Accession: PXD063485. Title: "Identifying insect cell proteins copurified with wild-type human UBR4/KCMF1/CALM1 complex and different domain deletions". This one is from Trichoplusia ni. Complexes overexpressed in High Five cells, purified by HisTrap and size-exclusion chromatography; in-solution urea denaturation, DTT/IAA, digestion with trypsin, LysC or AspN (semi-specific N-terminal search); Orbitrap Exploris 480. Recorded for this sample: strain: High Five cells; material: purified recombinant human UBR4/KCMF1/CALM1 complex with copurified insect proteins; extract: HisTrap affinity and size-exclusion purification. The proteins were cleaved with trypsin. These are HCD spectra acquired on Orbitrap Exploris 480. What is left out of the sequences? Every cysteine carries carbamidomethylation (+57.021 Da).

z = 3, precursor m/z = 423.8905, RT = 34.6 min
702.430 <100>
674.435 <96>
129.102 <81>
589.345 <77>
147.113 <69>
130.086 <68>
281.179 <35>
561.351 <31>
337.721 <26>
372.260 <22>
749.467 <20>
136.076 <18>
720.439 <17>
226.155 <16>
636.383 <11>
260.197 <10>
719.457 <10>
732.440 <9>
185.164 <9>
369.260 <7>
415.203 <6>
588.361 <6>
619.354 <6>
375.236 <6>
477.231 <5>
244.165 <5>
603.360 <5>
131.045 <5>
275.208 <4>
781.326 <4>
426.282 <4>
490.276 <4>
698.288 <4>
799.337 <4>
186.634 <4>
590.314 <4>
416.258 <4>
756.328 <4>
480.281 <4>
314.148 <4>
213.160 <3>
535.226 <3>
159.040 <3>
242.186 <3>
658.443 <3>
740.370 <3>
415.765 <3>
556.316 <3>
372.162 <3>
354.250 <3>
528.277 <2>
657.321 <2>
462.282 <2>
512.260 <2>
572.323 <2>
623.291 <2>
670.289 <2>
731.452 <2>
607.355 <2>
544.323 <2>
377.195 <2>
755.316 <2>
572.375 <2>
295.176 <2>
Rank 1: (+43.01)-DGRYYTVPKK (prob. 50%)
Neutral mass: 1268.650 Da
Identified fragments:
129.102,y1-18
130.086,y1-17
131.045,a1
136.076,imm Y
147.113,y1
159.040,b1
186.634,y3^2+
275.208,y2
354.250,y3-18
372.162,b3
372.260,y3
377.195,GRY internal
535.226,b4
556.316,y9^2+
572.375,y5
698.288,b5
781.326,b6-18
799.337,b6